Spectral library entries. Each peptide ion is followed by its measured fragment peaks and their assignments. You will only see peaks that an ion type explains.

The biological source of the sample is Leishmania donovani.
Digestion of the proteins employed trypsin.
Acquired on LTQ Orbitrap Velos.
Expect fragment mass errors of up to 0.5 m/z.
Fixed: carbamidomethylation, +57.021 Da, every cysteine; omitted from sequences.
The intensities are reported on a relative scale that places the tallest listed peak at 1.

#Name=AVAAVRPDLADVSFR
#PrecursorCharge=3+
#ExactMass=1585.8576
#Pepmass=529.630
m/z  norm. int.  assignment
171.1  0.557  b2
242.1  0.318  b3
295.1  0.187  b4-H2O
313.2  0.099  b4
409.2  0.275  y3
412.2  0.065  b5
508.3  0.138  y4
568.4  0.065  b6
623.3  0.325  y5
673.7  0.215  y12++
709.1  1.000  y13++
Certainty: 0.99

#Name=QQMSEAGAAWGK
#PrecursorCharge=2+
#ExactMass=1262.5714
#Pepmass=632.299
m/z  norm. int.  assignment
204.1  0.253  y2
239.1  0.160  b2-H2O
240.1  0.223  b2-NH3
371.1  0.264  b3-NH3
390.3  0.572  y3
458.2  0.163  b4-NH3
461.2  0.527  y4
572.3  0.156  y6-NH3
576.3  0.177  a5
587.2  0.166  b5-NH3
589.3  1.000  y6
590.3  0.116  y6 M+1
660.4  0.747  y7
772.4  0.237  y8-NH3
789.4  0.296  y8
856.3  0.653  b9-H2O
876.5  0.316  y9
1007.5  0.628  y10
Certainty: 0.99

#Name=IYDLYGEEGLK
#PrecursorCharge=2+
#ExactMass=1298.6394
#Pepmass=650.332
m/z  norm. int.  assignment
249.2  0.388  a2
277.2  0.215  b2
392.1  0.368  b3
446.3  0.231  y4
477.3  0.160  a4
505.3  0.141  b4
575.4  0.116  y5
668.5  0.170  b5
795.4  1.000  y7
890.5  0.093  y8-H2O
908.6  0.213  y8
1005.6  0.103  y9-H2O
1023.6  0.882  y9
1186.7  0.093  y10
Certainty: 0.99

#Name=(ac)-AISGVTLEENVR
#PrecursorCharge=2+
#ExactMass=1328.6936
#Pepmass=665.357
m/z  norm. int.  assignment
227.0  0.190  b2
274.1  0.153  y2
296.1  0.121  b3-H2O
314.1  0.138  b3
353.1  0.758  b4-H2O
371.2  0.426  b4
388.2  0.372  y3
442.2  0.060  a5
470.2  0.459  b5
499.3  0.069  y4-H2O
517.2  0.774  y4
552.2  0.084  y10++
553.3  0.684  b6-H2O
554.2  0.067  b6-H2O M+1
571.2  0.467  b6
628.3  0.434  y5-H2O
646.3  0.047  y5
684.2  0.108  b7
741.3  0.065  y6-H2O
759.4  0.596  y6
813.4  0.290  b8
842.4  0.205  y7-H2O
860.4  1.000  y7
861.5  0.051  y7 M+1
942.5  0.274  b9 or y8-NH3
959.5  0.140  y8
998.6  0.105  y9-H2O
1016.5  0.186  y9
1039.5  0.059  b10-NH3
1056.5  0.046  b10
1103.6  0.128  y10
1155.5  0.454  b11
Certainty: 0.99

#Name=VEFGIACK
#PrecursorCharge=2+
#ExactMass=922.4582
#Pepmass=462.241
m/z  norm. int.  assignment
147.1  0.037  y1
201.2  0.268  a2
229.1  0.495  b2
290.2  0.072  y2-NH3
376.2  0.094  b3
378.2  0.157  y3
433.3  0.042  b4
491.3  0.033  y4
546.3  0.088  b5
548.3  0.171  y5
695.3  1.000  y6
824.4  0.061  y7
Certainty: 0.99